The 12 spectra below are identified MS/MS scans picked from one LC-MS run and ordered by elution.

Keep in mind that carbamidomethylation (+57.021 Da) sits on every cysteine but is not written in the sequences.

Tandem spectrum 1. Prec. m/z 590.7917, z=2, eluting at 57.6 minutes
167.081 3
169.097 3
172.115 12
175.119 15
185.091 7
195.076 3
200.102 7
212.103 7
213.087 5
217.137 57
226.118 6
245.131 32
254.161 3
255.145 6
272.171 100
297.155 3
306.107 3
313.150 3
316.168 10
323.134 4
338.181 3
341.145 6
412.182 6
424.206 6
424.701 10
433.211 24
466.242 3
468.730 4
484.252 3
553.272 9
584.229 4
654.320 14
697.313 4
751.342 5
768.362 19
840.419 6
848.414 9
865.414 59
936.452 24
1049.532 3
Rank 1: MLAPNTSQYR
Est. probability: 0.99
Bonds covered: 9 of 9
Species: Ruegeria pomeroyi
Order taken from the database: none
Annotation: 175.119 y(1) | 338.181 y(2) | 466.242 y(3) | 553.272 y(4) | 654.320 y(5) | 768.362 y(6) | 865.414 y(7) | 433.211 y(7)^2+ | 936.452 y(8) | 468.730 y(8)^2+ | 1049.532 y(9) | 245.131 b(2) | 316.168 b(3) | 751.342 y(6)-17 | 424.206 y(7)-18^2+ | 424.701 y(7)-17^2+ | 217.137 a(2) | 169.097 AP internal | 212.103 PN internal | 313.150 PNT internal
Further peaks fit a co-eluting peptide: DPQADGLPDPR (2+), giving 213.087 b(2) | 272.171 y(2) | 341.145 b(3) | 412.182 b(4) | 484.252 y(4) | 584.229 b(6) | 697.313 b(7) | 840.419 y(8)

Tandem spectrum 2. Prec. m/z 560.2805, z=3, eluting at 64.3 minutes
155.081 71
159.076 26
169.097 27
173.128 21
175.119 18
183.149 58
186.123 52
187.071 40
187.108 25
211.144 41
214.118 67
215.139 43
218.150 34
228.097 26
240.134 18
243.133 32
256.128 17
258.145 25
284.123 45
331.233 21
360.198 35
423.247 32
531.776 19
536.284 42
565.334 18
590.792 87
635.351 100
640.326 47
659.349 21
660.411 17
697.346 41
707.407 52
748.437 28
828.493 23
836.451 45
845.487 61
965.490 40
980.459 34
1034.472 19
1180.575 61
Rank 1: ADVNVSICRPGAYEK
Est. probability: 0.90
Bonds covered: 5 of 14
Species: Ruegeria pomeroyi
Order taken from the database: A1-D2, S6-I7, C8-K15
Annotation: 980.459 y(8) | 1180.575 y(10) | 590.792 y(10)^2+ | 640.326 y(11)^2+ | 697.346 y(12)^2+ | 187.071 b(2) | 159.076 a(2) | 258.145 a(3)
Further peaks fit a co-eluting peptide: GPEEAAAYIAK (2+), giving 155.081 b(2) | 218.150 y(2) | 284.123 b(3) | 331.233 y(3) | 565.334 y(5) | 707.407 y(7) | 836.451 y(8) | 965.490 y(9)

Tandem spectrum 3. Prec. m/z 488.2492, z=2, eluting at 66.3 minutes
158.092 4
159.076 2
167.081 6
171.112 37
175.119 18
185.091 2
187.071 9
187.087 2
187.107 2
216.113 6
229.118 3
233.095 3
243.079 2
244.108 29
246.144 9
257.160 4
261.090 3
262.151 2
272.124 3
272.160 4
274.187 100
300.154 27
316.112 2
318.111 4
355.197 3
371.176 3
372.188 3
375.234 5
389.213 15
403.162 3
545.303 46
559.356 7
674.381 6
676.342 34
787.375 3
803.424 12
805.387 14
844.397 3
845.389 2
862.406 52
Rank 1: LGEMGVDVR
Est. probability: 0.99
Bonds covered: 7 of 8
Species: Ruegeria pomeroyi
Order taken from the database: G5-V6
Annotation: 175.119 y(1) | 274.187 y(2) | 389.213 y(3) | 545.303 y(5) | 676.342 y(6) | 805.387 y(7) | 862.406 y(8) | 171.112 b(2) | 300.154 b(3) | 158.092 y(1)-17 | 257.160 y(2)-17 | 372.188 y(3)-17 | 787.375 y(7)-18 | 844.397 y(8)-18 | 272.160 a(3) | 159.076 GE-28 internal | 187.071 GE internal | 233.095 EM-28 internal | 243.079 EM-18 internal | 261.090 EM internal | 272.124 GVD internal | 318.111 GEM internal | 403.162 MGVD internal
Further peaks fit a co-eluting peptide: AVEDAILSR (2+), giving 262.151 y(2) | 375.234 y(3) | 559.356 y(5) | 674.381 y(6) | 803.424 y(7)

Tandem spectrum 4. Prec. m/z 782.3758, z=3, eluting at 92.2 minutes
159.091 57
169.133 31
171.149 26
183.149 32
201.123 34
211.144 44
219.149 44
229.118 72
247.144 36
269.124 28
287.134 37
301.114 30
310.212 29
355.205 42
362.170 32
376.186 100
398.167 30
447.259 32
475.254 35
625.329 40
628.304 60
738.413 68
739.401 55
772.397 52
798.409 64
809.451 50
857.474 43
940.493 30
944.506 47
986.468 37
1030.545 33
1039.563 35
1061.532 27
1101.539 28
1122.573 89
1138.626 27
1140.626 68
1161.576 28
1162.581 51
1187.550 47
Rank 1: LDFVVVNGENASNGMGLSGEHAK
Est. probability: 0.90
Bonds covered: 8 of 22
Species: Ruegeria pomeroyi
Order taken from the database: L1-D2, V5-A11, S12-N13, G14-M15, G16-L17, S18-E20, H21-K23
Annotation: 355.205 y(3) | 628.304 y(6) | 798.409 y(8) | 986.468 y(10) | 1187.550 y(12) | 229.118 b(2) | 376.186 b(3) | 475.254 b(4) | 201.123 a(2) | 447.259 a(4) | 301.114 NGE internal | 362.170 DFV internal
Further peaks fit a co-eluting peptide: ISHSSLLPDGQAPVSPSAIAAEAK (3+), giving 625.329 b(6) | 738.413 b(7) | 857.474 y(9) | 944.506 y(10) | 1140.626 y(12)

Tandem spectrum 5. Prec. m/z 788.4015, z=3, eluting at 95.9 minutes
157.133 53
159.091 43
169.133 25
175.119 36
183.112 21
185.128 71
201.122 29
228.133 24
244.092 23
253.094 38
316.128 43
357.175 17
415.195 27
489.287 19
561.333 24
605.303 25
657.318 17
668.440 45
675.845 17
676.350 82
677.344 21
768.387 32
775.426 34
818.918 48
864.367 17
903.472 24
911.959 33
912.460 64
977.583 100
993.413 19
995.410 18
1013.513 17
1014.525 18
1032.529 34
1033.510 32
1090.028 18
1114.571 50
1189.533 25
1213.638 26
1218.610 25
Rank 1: LAINEWTGQHVTTHVAGEMLR
Est. probability: 0.99
Bonds covered: 14 of 20
Species: Ruegeria pomeroyi
Order taken from the database: L1-A2, N4-E5, G8-Q9, G17-L20
Annotation: 175.119 y(1) | 605.303 y(5) | 676.350 y(6) | 775.426 y(7) | 912.460 y(8) | 1114.571 y(10) | 1213.638 y(11) | 768.387 y(14)^2+ | 818.918 y(15)^2+ | 911.959 y(16)^2+ | 1033.510 y(18)^2+ | 1090.028 y(19)^2+ | 185.128 b(2) | 1013.513 b(9) | 675.845 b(12)^2+ | 157.133 a(2) | 183.112 VT-18 internal | 201.122 VT internal | 228.133 IN internal | 244.092 NE internal | 316.128 EW internal | 357.175 INE internal | 159.091 immonium W | 1014.525 b(9) isotope

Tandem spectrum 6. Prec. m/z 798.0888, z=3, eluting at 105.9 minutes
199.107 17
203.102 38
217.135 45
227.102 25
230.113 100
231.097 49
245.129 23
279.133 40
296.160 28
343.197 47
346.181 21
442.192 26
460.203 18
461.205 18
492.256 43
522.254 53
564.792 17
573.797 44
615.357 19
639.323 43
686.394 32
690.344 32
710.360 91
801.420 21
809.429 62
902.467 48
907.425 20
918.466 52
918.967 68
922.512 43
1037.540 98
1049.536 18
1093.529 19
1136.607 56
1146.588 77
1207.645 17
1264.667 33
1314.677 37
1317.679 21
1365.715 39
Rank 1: TQLITPPTPEPAPFTDAAQAVAR
Est. probability: 0.90
Bonds covered: 10 of 22
Species: Ruegeria pomeroyi
Order taken from the database: T1-Q2, I4-T5, P6-E10, P11-A12, A18-R23
Annotation: 615.357 y(6) | 686.394 y(7) | 801.420 y(8) | 902.467 y(9) | 1049.536 y(10) | 1146.588 y(11) | 573.797 y(11)^2+ | 1314.677 y(13) | 918.466 y(18)^2+ | 230.113 b(2) | 343.197 b(3) | 564.792 y(11)-18^2+ | 296.160 TPP internal | 461.205 PFTD internal | 522.254 PPTPE internal | 918.967 y(18)^2+ isotope

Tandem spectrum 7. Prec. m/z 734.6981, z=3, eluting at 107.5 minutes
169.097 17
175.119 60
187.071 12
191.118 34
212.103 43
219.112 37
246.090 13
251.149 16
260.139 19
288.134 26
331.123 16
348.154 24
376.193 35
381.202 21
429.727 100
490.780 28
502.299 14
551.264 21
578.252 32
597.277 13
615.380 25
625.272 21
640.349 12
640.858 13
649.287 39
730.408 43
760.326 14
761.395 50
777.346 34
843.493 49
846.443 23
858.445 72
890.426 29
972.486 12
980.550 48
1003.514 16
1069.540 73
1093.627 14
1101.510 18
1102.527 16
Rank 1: AFEVSGLTNDVPNPPGGEFVR
Est. probability: 0.90
Bonds covered: 7 of 20
Species: Ruegeria pomeroyi
Order taken from the database: A1-F2, V4-V11, P15-V20
Annotation: 175.119 y(1) | 761.395 y(7) | 381.202 y(7)^2+ | 858.445 y(8) | 429.727 y(8)^2+ | 972.486 y(9) | 1069.540 y(10) | 219.112 b(2) | 348.154 b(3) | 191.118 a(2) | 187.071 GE internal | 212.103 PN internal | 331.123 TND internal

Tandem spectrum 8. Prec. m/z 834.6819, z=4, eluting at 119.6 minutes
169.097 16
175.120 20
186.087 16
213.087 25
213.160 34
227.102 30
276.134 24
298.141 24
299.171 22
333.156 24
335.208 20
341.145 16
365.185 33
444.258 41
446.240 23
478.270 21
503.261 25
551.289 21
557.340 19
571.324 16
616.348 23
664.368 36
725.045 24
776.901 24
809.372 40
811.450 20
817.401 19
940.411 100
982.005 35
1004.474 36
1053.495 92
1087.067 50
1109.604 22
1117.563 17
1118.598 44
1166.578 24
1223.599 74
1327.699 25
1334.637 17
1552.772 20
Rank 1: TIHAGAIFLGQYTPEAIGDYVGGPNHVLPTAR
Est. probability: 0.90
Bonds covered: 11 of 31
Species: Ruegeria pomeroyi
Order taken from the database: T1-A6, L9-Q11, Y12-T13, P14-I17, G18-V21, P24-V27, P29-A31
Annotation: 175.120 y(1) | 444.258 y(4) | 557.340 y(5) | 1118.598 y(11) | 1552.772 y(15) | 776.901 y(15)^2+ | 982.005 y(19)^2+ | 551.289 b(6) | 664.368 b(7) | 811.450 b(8) | 1109.604 b(11) | 1166.578 b(23)^2+ | 298.141 PEA internal | 299.171 LGQ internal
Further peaks fit a co-eluting peptide: IGFQGLIMTDDISMK (2+), giving 365.185 y(3) | 446.240 b(4) | 478.270 y(4) | 503.261 b(5) | 616.348 b(6) | 809.372 y(7) | 940.411 y(8) | 1053.495 y(9) | 1223.599 y(11)

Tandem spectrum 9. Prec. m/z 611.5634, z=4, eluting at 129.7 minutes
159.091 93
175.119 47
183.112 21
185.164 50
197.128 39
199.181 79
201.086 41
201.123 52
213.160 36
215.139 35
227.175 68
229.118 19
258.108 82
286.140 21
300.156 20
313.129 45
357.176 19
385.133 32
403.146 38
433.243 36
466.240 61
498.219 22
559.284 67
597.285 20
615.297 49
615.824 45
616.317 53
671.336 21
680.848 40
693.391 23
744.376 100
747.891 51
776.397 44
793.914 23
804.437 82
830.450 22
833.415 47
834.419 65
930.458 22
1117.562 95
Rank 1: VSEDALIEVGAEISAEHFLTGQK
Est. probability: 0.90
Bonds covered: 8 of 22
Species: Ruegeria pomeroyi
Order taken from the database: V1-L6, I7-E8, G10-E12, S14-E16, F18-L19, T20-K23
Annotation: 433.243 y(4) | 693.391 y(6) | 830.450 y(7) | 1117.562 y(10) | 559.284 y(10)^2+ | 615.824 y(11)^2+ | 744.376 y(14)^2+ | 793.914 y(15)^2+ | 615.297 b(6) | 671.336 y(12)-18^2+ | 597.285 b(6)-18 | 258.108 GAE internal | 286.140 EVG internal | 300.156 DAL internal | 357.176 EVGA internal | 403.146 SEDA internal

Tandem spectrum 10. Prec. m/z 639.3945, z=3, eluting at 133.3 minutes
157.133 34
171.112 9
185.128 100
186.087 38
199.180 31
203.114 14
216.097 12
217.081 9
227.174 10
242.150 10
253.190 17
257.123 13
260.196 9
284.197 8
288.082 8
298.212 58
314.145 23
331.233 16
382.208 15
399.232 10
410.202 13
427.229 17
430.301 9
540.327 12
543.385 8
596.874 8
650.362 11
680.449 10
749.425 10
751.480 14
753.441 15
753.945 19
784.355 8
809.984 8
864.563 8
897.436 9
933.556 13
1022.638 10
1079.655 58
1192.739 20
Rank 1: IALIGAGQIGGTLAHLVALK
Est. probability: 0.99
Bonds covered: 13 of 19
Species: Ruegeria pomeroyi
Order taken from the database: I1-A2, G5-Q8, G11-T12, L19-K20
Annotation: 260.196 y(2) | 331.233 y(3) | 430.301 y(4) | 543.385 y(5) | 680.449 y(6) | 751.480 y(7) | 864.563 y(8) | 1022.638 y(10) | 1079.655 y(11) | 540.327 y(11)^2+ | 1192.739 y(12) | 596.874 y(12)^2+ | 753.441 y(16)^2+ | 809.984 y(17)^2+ | 185.128 b(2) | 298.212 b(3) | 933.556 b(11)-18 | 157.133 a(2) | 171.112 IG internal | 186.087 GQ internal | 199.180 LI-28 internal | 216.097 GGT internal | 227.174 LI internal | 242.150 QI internal | 257.123 AGQ internal | 284.197 LIG internal | 314.145 GAGQ internal | 753.945 y(16)^2+ isotope

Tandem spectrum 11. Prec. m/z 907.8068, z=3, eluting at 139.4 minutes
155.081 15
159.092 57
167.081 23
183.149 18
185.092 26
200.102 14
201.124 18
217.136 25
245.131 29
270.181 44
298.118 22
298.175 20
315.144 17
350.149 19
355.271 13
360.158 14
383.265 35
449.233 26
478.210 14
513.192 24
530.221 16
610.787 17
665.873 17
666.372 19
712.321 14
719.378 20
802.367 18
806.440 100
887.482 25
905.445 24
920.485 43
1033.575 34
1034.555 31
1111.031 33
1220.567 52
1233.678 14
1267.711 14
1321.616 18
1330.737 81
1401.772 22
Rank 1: GSDGNVSIIYWQAPSILNPFLSGGTK
Est. probability: 0.90
Bonds covered: 8 of 25
Species: Ruegeria pomeroyi
Order taken from the database: G1-V6, S7-Q12, S15-I16, P19-L21, S22-K26
Annotation: 449.233 y(5) | 806.440 y(8) | 920.485 y(9) | 1033.575 y(10) | 1233.678 y(12) | 1330.737 y(13) | 665.873 y(13)^2+ | 1401.772 y(14) | 530.221 b(6) | 513.192 b(6)-17 | 712.321 b(8)-18 | 167.081 PS-18 internal | 185.092 PS internal | 200.102 QA internal | 201.124 SI internal | 245.131 PF internal | 298.175 PSI internal | 315.144 WQ internal | 350.149 YW internal | 478.210 YWQ internal | 159.092 immonium W | 666.372 y(13)^2+ isotope
Further peaks fit a co-eluting peptide: IGVILGFTGPIESLTPSMADGAELAMK (3+), giving 270.181 b(3) | 383.265 b(4) | 719.378 y(7) | 905.445 y(9) | 1220.567 y(12) | 1321.616 y(13)

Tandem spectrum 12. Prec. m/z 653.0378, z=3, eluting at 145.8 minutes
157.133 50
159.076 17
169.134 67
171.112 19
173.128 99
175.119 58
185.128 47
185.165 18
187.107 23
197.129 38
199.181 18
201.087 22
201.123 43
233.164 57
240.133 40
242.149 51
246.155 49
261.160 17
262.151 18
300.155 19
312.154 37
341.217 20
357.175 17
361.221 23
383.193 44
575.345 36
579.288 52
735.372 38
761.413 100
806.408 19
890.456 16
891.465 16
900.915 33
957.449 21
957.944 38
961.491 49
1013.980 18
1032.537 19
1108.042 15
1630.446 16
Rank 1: ASVSLILAGLAAEGETLVSR
Est. probability: 0.90
Bonds covered: 9 of 19
Species: Ruegeria pomeroyi
Order taken from the database: A1-S2, V3-L10, G14-E15, T16-L17
Annotation: 175.119 y(1) | 262.151 y(2) | 361.221 y(3) | 575.345 y(5) | 761.413 y(7) | 890.456 y(8) | 961.491 y(9) | 1032.537 y(10) | 159.076 b(2) | 240.133 b(3)-18 | 242.149 LAG internal | 891.465 y(8) isotope

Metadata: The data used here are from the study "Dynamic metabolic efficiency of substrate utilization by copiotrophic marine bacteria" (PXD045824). The study covers Alteromonas macleodii and Ruegeria pomeroyi DSS-3. Experimental condition: strain: DSS-3; material: cells; medium: acetate. Digestion enzyme: trypsin. Spectra from Orbitrap Fusion.